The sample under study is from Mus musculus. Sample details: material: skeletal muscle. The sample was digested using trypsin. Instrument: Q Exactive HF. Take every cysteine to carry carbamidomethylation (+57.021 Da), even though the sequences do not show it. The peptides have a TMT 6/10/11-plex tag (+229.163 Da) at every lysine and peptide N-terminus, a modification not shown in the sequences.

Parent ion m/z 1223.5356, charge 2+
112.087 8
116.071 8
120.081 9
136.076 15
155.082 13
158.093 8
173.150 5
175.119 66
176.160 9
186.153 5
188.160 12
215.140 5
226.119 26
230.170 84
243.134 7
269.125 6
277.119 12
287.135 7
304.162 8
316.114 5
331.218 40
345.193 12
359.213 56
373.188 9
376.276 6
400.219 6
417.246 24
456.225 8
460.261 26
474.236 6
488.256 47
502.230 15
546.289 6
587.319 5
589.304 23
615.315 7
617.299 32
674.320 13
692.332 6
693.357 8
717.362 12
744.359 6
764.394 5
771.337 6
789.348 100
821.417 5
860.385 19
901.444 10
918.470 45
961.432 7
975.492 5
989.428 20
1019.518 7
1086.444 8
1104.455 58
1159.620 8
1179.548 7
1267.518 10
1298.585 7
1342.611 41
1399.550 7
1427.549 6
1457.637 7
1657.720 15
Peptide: EEEGDAEDYCTPGAFELER
ID confidence: secure
Formula: C100[13C]4H153N24[15N]O41S
Mass error: +3.5 ppm
Cleavages seen: 18 of 18
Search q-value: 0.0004
From protein: Dual specificity phosphatase 29 (Dusp29, Q8BK84)
Protein positions: 24-42
Species: Mus musculus
Precursor neutral mass: 2445.057 Da
Order taken from the database: none
Interpreted peaks:
* 789.348 = b5
* 230.170 = cleaved tag
* 175.119 = y1
* 1104.455 = b8
* 359.213 = b1
* 488.256 = b2
* 918.470 = y8
* 1342.611 = y11
* 331.218 = a1
* 617.299 = b3
* 460.261 = a2
* 226.119 = int(PGA)
* 417.246 = y3
* 589.304 = a3
* 989.428 = b7
* 860.385 = b6
* 502.230 = int(PGAFE)
* 1657.720 = y14
* 136.076 = immonium Y
* 155.082 = int(PG)
* 674.320 = b4
* 277.119 = int(FE)
* 1267.518 = b9
* 901.444 = y8-NH3
* 120.081 = immonium F
* 373.188 = int(PGAF)
* 158.093 = y1-NH3
* 112.087 = immonium R-NH3
* 1086.444 = b8-H2O
* 304.162 = y2
* 693.357 = y5
* 961.432 = a7
* 1179.548 = y10
* 1457.637 = y12
* 1019.518 = y9
* 243.134 = int(EL)
* 287.135 = y2-NH3
* 615.315 = int(PGAFEL)
* 1399.550 = a10
* 546.289 = y4
* 771.337 = b5-H2O
* 1427.549 = b10
* 400.219 = y3-NH3
* 316.114 = int(EEG)
* 215.140 = int(EL-CO)
* 821.417 = y7
* 764.394 = y6